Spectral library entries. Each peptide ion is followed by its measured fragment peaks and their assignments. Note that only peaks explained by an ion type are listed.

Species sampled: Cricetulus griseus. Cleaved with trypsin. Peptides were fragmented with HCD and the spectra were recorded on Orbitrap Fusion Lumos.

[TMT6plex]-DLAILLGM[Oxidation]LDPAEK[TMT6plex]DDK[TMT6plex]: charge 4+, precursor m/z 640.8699
BEGIN PEAKS
205.064; 6 [internal GM[Oxidation]]
230.171; 12 [cleaved tag]
284.197; 2 [internal LLG]
318.149; 4 [internal LGM[Oxidation]]
345.198; 4 [b1]
376.277; 14 [y1]
420.912; 3 [y7+++]
458.282; 9 [b2]
482.298; 6 [y4++]
491.304; 8 [y2]
501.325; 3 [a3]
529.319; 43 [b3]
546.820; 6 [y5++]
582.338; 8 [y6++]
606.331; 4 [y3]
621.860; 2 [y7-H2O++]
630.865; 100 [y7++]
688.378; 15 [y8++]
727.492; 3 [a5]
744.920; 8 [y9++]
755.487; 50 [b5]
770.425; 5 [internal PAEK[TMT6plex]D]
814.950; 10 [y11-CH4SO++]
846.949; 4 [y11++]
868.572; 7 [b6]
885.453; 7 [internal PAEK[TMT6plex]DD]
925.593; 9 [b7]
1260.721; 3 [y7]
END PEAKS
Match confidence: very strong

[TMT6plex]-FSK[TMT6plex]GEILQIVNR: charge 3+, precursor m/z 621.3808
BEGIN PEAKS
120.081; 11 [imm(F)]
175.119; 20 [y1]
230.170; 100 [cleaved tag]
377.239; 10 [b1]
504.301; 28 [b5++]
560.842; 27 [b6++]
617.385; 26 [b7++]
681.414; 53 [b8++]
737.958; 8 [b9++]
742.457; 11 [y6]
743.455; 15 [y11++]
1041.607; 9 [y9]
END PEAKS
Match confidence: very strong

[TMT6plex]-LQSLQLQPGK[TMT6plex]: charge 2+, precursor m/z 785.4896
BEGIN PEAKS
230.170; 54 [cleaved tag]
242.150; 5 [internal LQ]
315.259; 16 [a1]
329.182; 4 [internal QSL]
343.255; 21 [b1]
376.276; 15 [y1]
433.297; 8 [y2]
443.317; 4 [a2]
471.312; 21 [b2]
530.350; 100 [y3]
540.335; 4 [b3-H2O]
558.345; 24 [b3]
640.397; 6 [y4-H2O]
641.382; 16 [y4-NH3]
643.434; 10 [a4]
653.418; 5 [b4-H2O]
658.408; 11 [y4]
671.428; 22 [b4]
771.492; 19 [y5]
776.975; 6 [prec-NH3++]
799.487; 50 [b5]
882.523; 5 [y6-NH3]
884.577; 5 [a6]
899.550; 7 [y6]
912.571; 26 [b6]
1012.635; 11 [y7]
1023.602; 3 [b7-NH3]
1040.629; 32 [b7]
1099.664; 7 [y8]
1210.698; 3 [y9-NH3]
1227.726; 5 [y9]
END PEAKS
Match confidence: very strong

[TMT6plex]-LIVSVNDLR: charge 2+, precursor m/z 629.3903
BEGIN PEAKS
158.092; 12 [y1-NH3]
175.119; 52 [y1]
230.170; 82 [cleaved tag]
259.140; 7 [y4++]
271.177; 8 [y2-NH3]
288.203; 100 [y2]
315.260; 15 [a1]
343.255; 31 [b1]
456.338; 24 [b2]
555.407; 16 [b3]
624.429; 6 [b4-H2O]
642.439; 14 [b4]
915.525; 5 [y8]
970.578; 12 [b7]
END PEAKS
Match confidence: very strong

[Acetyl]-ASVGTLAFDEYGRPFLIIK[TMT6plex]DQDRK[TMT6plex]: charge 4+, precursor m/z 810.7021
BEGIN PEAKS
120.081; 9 [imm(F)]
159.113; 24 [internal SV-CO]
183.077; 8 [b2-H2O]
187.108; 7 [internal SV]
201.087; 25 [b2]
230.170; 37 [cleaved tag]
266.692; 17 [y2++]
272.161; 16 [a3]
282.145; 30 [b3-H2O]
300.156; 18 [b3]
357.178; 18 [b4]
376.276; 24 [y1]
388.236; 32 [y4++]
440.214; 14 [b5-H2O]
458.225; 7 [b5]
532.378; 15 [y2]
736.441; 16 [y14+++]
775.463; 16 [y4]
779.455; 41 [y15+++]
817.798; 16 [y16+++]
866.820; 30 [y17+++]
890.499; 63 [y5]
916.065; 34 [y11++]
928.194; 43 [y19+++]
961.877; 20 [y20+++]
980.884; 100 [y21+++]
1226.196; 8 [y16++]
1299.732; 11 [y17++]
END PEAKS
Match confidence: very strong

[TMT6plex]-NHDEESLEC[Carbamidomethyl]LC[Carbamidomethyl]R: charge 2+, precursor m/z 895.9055
BEGIN PEAKS
133.043; 18 [imm(C(cam))]
175.119; 41 [y1]
230.170; 85 [cleaved tag]
253.094; 17 [internal HD]
274.122; 17 [internal C[Carbamidomethyl]L]
316.218; 26 [a1]
318.123; 34 [y2-NH3]
344.214; 74 [b1]
453.277; 31 [a2]
462.206; 49 [b6-H2O++]
471.211; 47 [b6++]
481.272; 32 [b2]
592.276; 26 [b8++]
596.299; 76 [b3]
608.265; 43 [y4]
725.342; 31 [b4]
850.393; 32 [y6]
854.385; 31 [b5]
887.392; 18 [prec-NH3++]
923.407; 22 [b6-H2O]
937.424; 54 [y7]
941.416; 30 [b6]
1066.466; 37 [y8]
1177.500; 17 [y9-H2O]
1183.543; 37 [b8]
1195.509; 100 [y9]
1310.538; 47 [y10]
1447.597; 40 [y11]
END PEAKS
Match confidence: very strong